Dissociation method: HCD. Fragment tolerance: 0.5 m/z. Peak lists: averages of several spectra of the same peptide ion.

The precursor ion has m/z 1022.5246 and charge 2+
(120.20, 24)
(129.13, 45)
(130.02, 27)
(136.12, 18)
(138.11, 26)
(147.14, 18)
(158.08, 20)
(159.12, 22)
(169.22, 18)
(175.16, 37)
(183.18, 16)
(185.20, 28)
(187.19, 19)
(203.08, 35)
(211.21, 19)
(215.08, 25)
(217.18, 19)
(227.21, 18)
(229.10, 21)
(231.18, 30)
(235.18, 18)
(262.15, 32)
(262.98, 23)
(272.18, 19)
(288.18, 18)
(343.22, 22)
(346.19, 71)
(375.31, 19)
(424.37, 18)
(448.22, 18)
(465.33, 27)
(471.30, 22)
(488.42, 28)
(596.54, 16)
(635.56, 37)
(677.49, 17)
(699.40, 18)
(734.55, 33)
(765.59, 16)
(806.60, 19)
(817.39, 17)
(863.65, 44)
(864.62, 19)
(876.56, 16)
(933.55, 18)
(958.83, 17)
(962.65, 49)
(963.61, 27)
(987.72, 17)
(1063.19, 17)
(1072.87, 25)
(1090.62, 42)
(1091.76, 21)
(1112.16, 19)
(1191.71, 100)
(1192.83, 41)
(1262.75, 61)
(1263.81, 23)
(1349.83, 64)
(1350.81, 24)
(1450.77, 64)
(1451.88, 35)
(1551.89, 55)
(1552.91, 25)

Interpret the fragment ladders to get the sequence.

Precursor at m/z 1022.5246 and 2+, hence neutral mass 2043.035 Da.

y-ion series, C-terminus onward, starting at 19.018 (water plus a proton):
y1 175.16: +156.14 = R
y2 262.15: +86.99 = S
y3 375.31: +113.16 = L/I
y4 488.42: +113.11 = L/I
y5 635.56: +147.14 = F
y6 734.55: +98.99 = V
y7 863.65: +129.10 = E
y8 962.65: +99.00 = V
y9 1090.62: +127.97 = K/Q
y10 1191.71: +101.09 = T
y11 1262.75: +71.04 = A
y12 1349.83: +87.08 = S
y13 1450.77: +100.94 = T
y14 1551.89: +101.12 = T
Step from the final y ion to the whole peptide (MH+): 492.15 = a gap, left open

Reading from the N-terminal end, the b series starts at a proton (1.007):
b2 231.18: +230.17 = possibly D + D, or E + T, or M + V
b3 346.19: +115.01 = D

Between the cleavages of b 346.19 and y 1551.89, by the precursor mass: 146.97 = F

The steps fix <230.17>DFTTSAT(K/Q)VEVFLLSR, where a mass stands for residues that they leave open. Any L could be I.

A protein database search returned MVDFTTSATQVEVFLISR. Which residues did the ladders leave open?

Gap 230.17 -> MV (230.109)
The whole peptide comes to 2043.035 Da, against 2043.035 measured.

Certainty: 0.99
Peak assignments: 120.20 is imm. F, 158.08 is y1-17, 175.16 is y1, 203.08 is a2, 231.18 is b2, 262.15 is y2, 346.19 is b3, 375.31 is y3, 465.33 is a4, 471.30 is y4-17, 488.42 is y4, 596.54 is y10^2, 635.56 is y5, 677.49 is b6-18, 734.55 is y6, 863.65 is y7, 864.62 is y7 M+1, 962.65 is y8, 963.61 is y8 M+1, 1090.62 is y9, 1091.76 is y9 M+1, 1191.71 is y10, 1192.83 is y10 M+1, 1262.75 is y11, 1263.81 is y11 M+1, 1349.83 is y12, 1350.81 is y12 M+1, 1450.77 is y13, 1451.88 is y13 M+1, 1551.89 is y14, 1552.91 is y14 M+1